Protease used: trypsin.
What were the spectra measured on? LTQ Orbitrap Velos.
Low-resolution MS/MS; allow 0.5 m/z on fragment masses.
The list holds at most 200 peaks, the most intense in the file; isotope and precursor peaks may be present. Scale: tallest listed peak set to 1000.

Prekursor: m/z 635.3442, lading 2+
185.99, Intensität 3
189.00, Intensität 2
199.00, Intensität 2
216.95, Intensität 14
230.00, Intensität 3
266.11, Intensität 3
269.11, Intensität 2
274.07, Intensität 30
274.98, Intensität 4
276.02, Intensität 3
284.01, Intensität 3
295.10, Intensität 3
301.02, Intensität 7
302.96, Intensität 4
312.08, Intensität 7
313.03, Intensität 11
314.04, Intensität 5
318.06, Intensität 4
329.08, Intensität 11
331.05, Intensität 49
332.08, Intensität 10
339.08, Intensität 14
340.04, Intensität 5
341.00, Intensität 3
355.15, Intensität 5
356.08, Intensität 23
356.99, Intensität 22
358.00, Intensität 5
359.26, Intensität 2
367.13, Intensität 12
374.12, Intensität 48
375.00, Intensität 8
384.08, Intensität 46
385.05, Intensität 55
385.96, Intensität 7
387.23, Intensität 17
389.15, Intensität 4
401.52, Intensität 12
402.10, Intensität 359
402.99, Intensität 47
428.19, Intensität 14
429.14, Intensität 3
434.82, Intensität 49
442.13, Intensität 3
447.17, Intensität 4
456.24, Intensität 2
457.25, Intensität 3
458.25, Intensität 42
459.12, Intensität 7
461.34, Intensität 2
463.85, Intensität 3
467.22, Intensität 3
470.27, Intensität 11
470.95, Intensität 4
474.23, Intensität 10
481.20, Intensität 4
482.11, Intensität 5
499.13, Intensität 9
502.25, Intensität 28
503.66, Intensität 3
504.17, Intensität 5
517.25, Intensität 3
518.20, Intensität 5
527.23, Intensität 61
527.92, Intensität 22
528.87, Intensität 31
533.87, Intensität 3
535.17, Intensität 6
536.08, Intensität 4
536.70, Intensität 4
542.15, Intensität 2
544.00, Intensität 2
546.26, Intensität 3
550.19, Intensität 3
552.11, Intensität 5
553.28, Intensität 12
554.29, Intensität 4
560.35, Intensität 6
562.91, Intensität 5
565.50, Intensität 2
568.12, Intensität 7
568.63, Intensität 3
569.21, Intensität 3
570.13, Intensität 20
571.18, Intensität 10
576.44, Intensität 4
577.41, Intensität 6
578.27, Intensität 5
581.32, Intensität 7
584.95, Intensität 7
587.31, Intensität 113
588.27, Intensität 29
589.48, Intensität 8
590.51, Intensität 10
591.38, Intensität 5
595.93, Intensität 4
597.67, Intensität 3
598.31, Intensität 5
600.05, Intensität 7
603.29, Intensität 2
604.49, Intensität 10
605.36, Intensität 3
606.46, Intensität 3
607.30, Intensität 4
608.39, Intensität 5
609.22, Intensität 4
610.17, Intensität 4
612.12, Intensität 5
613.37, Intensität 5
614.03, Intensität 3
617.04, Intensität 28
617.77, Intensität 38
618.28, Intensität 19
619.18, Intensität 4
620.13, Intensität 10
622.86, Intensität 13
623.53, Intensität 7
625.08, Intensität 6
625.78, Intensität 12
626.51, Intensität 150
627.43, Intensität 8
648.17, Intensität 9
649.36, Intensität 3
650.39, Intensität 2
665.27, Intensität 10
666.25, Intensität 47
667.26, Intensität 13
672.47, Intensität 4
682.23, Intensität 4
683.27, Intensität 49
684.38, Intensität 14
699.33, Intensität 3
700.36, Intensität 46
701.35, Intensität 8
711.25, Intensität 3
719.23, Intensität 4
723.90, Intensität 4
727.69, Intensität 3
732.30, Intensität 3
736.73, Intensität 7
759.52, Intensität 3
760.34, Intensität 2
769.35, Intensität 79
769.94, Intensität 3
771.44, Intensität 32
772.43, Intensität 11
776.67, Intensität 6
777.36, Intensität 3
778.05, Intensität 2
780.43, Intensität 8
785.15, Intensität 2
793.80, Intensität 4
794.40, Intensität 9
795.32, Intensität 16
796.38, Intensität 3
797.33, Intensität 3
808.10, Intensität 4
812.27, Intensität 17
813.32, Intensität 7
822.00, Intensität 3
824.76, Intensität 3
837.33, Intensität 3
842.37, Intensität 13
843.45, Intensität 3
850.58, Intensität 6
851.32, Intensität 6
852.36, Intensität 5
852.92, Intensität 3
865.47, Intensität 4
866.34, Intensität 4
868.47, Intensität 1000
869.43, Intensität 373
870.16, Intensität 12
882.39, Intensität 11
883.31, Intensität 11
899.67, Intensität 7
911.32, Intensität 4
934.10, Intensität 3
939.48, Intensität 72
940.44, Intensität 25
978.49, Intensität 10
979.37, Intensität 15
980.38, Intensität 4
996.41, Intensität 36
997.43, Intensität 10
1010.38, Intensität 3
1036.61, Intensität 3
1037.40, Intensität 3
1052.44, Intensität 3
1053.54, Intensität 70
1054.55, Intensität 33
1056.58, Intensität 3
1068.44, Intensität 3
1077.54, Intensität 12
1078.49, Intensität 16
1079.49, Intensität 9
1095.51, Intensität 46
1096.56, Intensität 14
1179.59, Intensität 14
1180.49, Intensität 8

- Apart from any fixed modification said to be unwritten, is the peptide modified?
  No, there is none to report.

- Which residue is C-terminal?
  R, that is, arginine.

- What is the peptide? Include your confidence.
  TDNAPAIEALVR
Confidence: confident, 99%

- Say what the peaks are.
  274.07 y(2), 458.25 y(4), 587.31 y(5), 700.36 y(6), 771.44 y(7), 868.47 y(8), 434.82 y(8)++, 939.48 y(9), 1053.54 y(10), 527.23 y(10)++, 331.05 b(3), 402.10 b(4), 683.27 b(7), 996.41 b(10), 1095.51 b(11), 384.08 b(4)-H2O, 385.05 b(4)-NH3, 666.25 b(7)-NH3, 374.12 a(4), 626.51 precursor-H2O++, 385.96 b(4)-NH3 isotope, 402.99 b(4) isotope, 459.12 y(4) isotope, 588.27 y(5) isotope, 667.26 b(7)-NH3 isotope, 684.38 b(7) isotope, 701.35 y(6) isotope, 772.43 y(7) isotope, 869.43 y(8) isotope, 940.44 y(9) isotope, 997.43 b(10) isotope, 1054.55 y(10) isotope, 1096.56 b(11) isotope